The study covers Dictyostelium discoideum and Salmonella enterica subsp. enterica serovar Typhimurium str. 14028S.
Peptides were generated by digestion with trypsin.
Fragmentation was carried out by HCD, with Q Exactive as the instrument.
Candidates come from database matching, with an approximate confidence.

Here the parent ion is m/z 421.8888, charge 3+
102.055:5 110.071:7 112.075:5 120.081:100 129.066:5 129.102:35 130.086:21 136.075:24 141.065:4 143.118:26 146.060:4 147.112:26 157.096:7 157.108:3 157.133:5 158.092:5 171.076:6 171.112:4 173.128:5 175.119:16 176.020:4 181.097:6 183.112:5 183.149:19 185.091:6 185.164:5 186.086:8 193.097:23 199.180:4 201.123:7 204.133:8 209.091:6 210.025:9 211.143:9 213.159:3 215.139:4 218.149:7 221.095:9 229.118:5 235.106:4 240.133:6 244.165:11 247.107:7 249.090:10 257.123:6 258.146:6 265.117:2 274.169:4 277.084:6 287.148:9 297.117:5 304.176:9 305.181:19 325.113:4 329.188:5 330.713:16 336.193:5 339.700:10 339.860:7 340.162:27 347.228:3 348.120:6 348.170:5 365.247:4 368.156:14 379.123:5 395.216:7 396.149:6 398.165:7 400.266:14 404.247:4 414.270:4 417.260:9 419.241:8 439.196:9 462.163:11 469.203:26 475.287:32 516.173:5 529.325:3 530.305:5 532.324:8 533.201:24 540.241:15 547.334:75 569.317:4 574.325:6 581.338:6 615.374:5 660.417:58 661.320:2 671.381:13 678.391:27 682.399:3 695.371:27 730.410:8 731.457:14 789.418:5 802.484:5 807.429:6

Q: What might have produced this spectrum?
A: M(+15.99)EANAALFRPK
Match confidence: very high, 99%

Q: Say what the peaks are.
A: 102.055 imm(E); 120.081 imm(F); 129.102 y1-H2O+; 130.086 y1-NH3+; 147.112 y1+; 244.165 y2+; 249.090 a2+; 257.123 internal ANA; 274.169 y4++; 277.084 b2+; 330.713 y5++; 348.120 b3+; 398.165 b4-CH4SO+; 400.266 y3+; 417.260 internal LFR; 462.163 b4+; 469.203 b5-CH4SO+; 516.173 b5-NH3+; 529.325 y4-H2O+; 530.305 y4-NH3+; 533.201 b5+; 540.241 b6-CH4SO+; 547.334 y4+; 660.417 y5+; 731.457 y6+; 802.484 y7+

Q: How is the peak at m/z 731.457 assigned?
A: m/z 731.457 is labelled y6+, which refers to the last 6 residues (ALFRPK), charge 1+.

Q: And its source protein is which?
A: Serine hydroxymethyltransferase 2 (shmt2, Q54EW1, Dictyostelium discoideum), residues 193 to 203.

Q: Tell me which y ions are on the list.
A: y1, y2, y3, y4, y5, y6 and y7.